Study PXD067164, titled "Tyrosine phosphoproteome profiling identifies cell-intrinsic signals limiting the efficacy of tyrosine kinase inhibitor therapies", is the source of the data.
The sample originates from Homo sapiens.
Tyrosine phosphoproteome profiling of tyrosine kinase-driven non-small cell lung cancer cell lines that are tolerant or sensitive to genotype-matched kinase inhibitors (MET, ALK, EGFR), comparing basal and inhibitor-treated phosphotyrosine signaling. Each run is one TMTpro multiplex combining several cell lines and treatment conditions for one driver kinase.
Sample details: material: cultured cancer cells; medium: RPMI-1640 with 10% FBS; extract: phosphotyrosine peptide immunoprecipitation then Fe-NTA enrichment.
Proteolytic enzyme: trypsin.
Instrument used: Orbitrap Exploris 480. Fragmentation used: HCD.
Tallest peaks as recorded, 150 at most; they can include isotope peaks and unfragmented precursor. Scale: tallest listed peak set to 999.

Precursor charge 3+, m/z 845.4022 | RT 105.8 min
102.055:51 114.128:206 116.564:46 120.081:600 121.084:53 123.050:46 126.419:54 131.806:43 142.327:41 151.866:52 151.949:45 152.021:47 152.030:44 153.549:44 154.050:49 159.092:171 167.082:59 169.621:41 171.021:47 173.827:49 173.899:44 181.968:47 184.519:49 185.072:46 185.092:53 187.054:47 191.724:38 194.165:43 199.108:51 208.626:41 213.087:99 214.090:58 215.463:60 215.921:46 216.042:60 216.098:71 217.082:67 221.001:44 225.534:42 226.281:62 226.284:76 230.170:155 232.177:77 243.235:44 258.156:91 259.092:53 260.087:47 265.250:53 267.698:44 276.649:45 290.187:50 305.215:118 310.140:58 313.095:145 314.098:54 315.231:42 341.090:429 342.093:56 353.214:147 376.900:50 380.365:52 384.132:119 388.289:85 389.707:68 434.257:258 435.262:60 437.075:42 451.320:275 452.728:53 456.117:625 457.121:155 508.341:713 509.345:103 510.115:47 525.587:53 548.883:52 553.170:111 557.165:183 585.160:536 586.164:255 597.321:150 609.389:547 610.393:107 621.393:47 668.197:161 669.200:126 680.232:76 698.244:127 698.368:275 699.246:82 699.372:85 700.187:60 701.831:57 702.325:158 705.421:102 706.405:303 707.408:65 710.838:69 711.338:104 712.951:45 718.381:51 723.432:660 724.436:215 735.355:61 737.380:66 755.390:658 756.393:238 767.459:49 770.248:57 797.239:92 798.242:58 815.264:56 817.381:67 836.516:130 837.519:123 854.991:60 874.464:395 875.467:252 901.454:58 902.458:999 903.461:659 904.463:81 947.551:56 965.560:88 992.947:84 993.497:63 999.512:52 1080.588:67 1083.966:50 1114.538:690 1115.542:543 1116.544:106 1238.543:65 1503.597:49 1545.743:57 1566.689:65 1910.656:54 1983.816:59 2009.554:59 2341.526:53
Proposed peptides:
#1 [+304.2071]-EYTGFPDPY[+79.9663]DELNTGK[+304.2071] [very strong, 99%]
Chemical formula: C99[13C]14H167N20[15N]4O39P | Calculated monoisotopic mass: 2533.1911 Da | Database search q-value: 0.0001 | Neutral mass: 2533.185 Da | Order not fixed by the main ion series: P8-Y9
Labelled peaks: 102.06 (Imm-E), 120.08 (Imm-F), 121.08 (Imm-F iso1), 185.09 (internal-PD-CO), 213.09 (internal-PD), 216.04 (Imm-Y(ph)), 216.10 (internal-NT), 305.22 (tag ion), 310.14 (internal-PDP), 313.10 (internal-PY[+79.9663]-CO), 314.10 (internal-PY[+79.9663]-CO iso1), 341.09 (internal-PY[+79.9663]), 342.09 (internal-PY[+79.9663] iso1), 353.21 (y4-H2O^2), 434.26 (b1), 435.26 (b1 iso1), 451.32 (y1), 456.12 (internal-DPY[+79.9663]), 457.12 (internal-DPY[+79.9663] iso1), 508.34 (y2), 509.35 (y2 iso1), 553.17 (internal-PDPY[+79.9663]), 585.16 (internal-PY[+79.9663]DE), 586.16 (internal-PY[+79.9663]DE iso1), 597.32 (b2), 609.39 (y3), 610.39 (y3 iso1), 668.20 (internal-PDPY[+79.9663]D), 669.20 (internal-PDPY[+79.9663]D iso1), 698.24 (internal-PY[+79.9663]DEL), 698.37 (b3), 699.25 (internal-PY[+79.9663]DEL iso1), 699.37 (b3 iso1), 701.83 (y9-H2O^2), 702.33 (y9-NH3^2), 705.42 (y4-H2O), 706.41 (y4-NH3), 707.41 (y4-NH3 iso1), 710.84 (y9^2), 711.34 (y9^2 iso1), 723.43 (y4), 724.44 (y4 iso1), 737.38 (b4-H2O), 755.39 (b4), 756.39 (b4 iso1), 797.24 (internal-PDPY[+79.9663]DE), 798.24 (internal-PDPY[+79.9663]DE iso1), 836.52 (y5), 837.52 (y5 iso1), 874.46 (a5), 875.47 (a5 iso1), 902.46 (b5), 903.46 (b5 iso1), 904.46 (b5 iso2), 947.55 (y6-H2O), 965.56 (y6), 999.51 (b6), 1080.59 (y7), 1114.54 (b7), 1115.54 (b7 iso1), 1116.54 (b7 iso2)